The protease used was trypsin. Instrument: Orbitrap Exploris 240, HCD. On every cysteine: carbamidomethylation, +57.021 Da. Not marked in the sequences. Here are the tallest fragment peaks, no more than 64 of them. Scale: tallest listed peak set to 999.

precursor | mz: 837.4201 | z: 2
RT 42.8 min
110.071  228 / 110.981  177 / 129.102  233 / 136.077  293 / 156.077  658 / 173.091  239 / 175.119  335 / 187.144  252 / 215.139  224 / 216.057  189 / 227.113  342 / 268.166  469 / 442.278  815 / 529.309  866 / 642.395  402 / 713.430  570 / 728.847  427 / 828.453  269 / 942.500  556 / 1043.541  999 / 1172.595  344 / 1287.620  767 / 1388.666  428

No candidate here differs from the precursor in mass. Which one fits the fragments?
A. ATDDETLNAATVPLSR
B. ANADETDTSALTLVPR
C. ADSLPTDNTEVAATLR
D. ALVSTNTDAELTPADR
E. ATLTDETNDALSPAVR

E (ATLTDETNDALSPAVR).

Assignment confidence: 99%
Peak identities:
mz,ion
173.091,b2+
175.119,y1+
187.144,internal TL-CO
215.139,internal TL
268.166,b3-H2O+
442.278,y4+
529.309,y5+
642.395,y6+
713.430,y7+
828.453,y8+
942.500,y9+
1043.541,y10+
1172.595,y11+
1287.620,y12+
1388.666,y13+